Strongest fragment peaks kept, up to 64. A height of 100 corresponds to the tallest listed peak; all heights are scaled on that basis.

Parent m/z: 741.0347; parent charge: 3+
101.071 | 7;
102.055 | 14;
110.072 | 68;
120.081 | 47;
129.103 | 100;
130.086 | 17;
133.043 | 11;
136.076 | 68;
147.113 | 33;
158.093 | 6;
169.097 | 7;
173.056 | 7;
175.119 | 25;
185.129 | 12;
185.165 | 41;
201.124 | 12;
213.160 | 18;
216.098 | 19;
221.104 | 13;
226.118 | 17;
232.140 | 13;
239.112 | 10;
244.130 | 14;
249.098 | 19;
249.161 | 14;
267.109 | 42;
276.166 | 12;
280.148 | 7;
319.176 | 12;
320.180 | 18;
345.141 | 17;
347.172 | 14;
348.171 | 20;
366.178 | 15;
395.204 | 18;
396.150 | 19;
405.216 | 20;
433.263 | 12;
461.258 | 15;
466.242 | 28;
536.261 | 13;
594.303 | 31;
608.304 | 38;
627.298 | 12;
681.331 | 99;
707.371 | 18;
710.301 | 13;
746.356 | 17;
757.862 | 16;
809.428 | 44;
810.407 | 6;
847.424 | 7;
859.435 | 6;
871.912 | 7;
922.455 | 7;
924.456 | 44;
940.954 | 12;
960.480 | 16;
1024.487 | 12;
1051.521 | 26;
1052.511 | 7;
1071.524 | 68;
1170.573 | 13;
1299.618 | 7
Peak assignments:
y1 175.12
y2 232.14
y3 395.20
y4 466.24
y5 594.30
y6 681.33
y7 809.43
y7²⁺ 405.22
y8 924.46
y9 1071.52
y9²⁺ 536.26
y10 1170.57
y11 1299.62
y13²⁺ 757.86
y15²⁺ 871.91
y16³⁺ 627.30
b2 213.16
b5 608.30
b6 707.37
b8 922.46
b9 1051.52
y1-NH3 158.09
y18-H2O²⁺ 1052.51
b4-H2O 461.26
a2 185.17
internal-SQ 216.10
internal-EH-CO 239.11
internal-DK 244.13
internal-EH-H2O 249.10
internal-EH 267.11
internal-SQE 345.14
internal-HEV 366.18
internal-EHE 396.15
Imm-Q 101.07
Imm-E 102.06
Imm-H 110.07
Imm-F 120.08
Imm-Y 136.08
Matches: {"VLEHEVSQEVFDKSQAYGR": 0.99}
Bonds covered: 16 of 18
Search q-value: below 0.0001
Protein's organism: Neurospora crassa

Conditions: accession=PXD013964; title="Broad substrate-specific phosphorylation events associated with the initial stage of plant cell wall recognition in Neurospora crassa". Sample origin: Neurospora crassa. Recorded for this sample: strain: FGSC 2489; genotype: wild type; medium: Vogel's salts, pre-grown on 2% sucrose; treatment: D-galacturonic acid + L-rhamnose; dose: 1 mM each; time: 2 minute. Peptides were generated by digestion with trypsin. Recorded on Q Exactive.